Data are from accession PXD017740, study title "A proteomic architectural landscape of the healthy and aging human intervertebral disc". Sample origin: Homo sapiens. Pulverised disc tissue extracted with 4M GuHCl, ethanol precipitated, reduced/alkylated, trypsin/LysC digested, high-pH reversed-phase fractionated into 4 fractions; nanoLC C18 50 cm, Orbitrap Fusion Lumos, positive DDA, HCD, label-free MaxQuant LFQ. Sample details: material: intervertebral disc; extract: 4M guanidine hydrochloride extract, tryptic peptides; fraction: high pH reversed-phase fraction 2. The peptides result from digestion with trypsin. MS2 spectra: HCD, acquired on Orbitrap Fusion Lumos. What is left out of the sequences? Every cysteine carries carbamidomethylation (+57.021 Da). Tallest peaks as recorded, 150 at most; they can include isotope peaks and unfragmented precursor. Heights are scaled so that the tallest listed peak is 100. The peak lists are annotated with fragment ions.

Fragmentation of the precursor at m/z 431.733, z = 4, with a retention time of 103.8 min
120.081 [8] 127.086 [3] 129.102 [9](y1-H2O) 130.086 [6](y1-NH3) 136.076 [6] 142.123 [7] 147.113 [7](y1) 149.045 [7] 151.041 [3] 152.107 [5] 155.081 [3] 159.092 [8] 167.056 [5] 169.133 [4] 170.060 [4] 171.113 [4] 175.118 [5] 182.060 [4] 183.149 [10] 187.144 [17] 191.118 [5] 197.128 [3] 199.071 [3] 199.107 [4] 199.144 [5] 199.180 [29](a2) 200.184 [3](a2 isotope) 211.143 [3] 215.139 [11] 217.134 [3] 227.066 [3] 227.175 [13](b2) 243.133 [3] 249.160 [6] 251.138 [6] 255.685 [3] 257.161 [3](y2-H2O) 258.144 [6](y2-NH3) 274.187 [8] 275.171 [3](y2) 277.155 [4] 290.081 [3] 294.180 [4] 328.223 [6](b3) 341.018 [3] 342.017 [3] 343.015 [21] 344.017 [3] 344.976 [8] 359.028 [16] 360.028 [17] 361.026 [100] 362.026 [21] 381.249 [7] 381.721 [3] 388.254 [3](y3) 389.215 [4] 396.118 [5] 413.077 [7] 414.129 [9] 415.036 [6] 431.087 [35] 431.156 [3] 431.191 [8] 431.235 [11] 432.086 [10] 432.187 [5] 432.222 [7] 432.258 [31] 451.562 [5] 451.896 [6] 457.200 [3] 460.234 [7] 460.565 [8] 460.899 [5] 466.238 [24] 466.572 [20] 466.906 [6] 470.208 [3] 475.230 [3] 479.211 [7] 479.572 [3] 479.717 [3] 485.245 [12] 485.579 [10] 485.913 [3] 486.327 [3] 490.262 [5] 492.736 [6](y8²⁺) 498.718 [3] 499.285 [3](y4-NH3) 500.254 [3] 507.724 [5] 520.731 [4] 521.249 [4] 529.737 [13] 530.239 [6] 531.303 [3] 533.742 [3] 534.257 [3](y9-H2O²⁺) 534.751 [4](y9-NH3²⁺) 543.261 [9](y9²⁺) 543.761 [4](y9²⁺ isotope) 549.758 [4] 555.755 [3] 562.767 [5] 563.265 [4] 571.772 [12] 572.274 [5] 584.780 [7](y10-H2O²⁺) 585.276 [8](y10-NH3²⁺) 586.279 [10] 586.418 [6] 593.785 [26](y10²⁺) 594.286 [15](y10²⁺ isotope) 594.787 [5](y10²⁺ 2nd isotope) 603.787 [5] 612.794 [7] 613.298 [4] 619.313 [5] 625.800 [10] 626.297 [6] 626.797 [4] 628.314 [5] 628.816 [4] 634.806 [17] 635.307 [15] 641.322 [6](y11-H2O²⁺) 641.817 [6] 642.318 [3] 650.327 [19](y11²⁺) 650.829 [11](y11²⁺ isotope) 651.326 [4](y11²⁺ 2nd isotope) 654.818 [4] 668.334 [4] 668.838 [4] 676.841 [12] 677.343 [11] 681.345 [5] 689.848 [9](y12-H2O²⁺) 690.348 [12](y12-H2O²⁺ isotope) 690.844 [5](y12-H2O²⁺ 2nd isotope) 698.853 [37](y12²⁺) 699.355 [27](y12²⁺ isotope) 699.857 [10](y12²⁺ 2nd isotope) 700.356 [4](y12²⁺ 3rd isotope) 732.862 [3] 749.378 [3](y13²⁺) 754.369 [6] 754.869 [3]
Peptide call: LLTPITTLTSEQIQK + a calcium ion in place of two protons (+37.947 Da) (site open)
Reliability: 90%
Could also be: none in contention
Protein's organism: Homo sapiens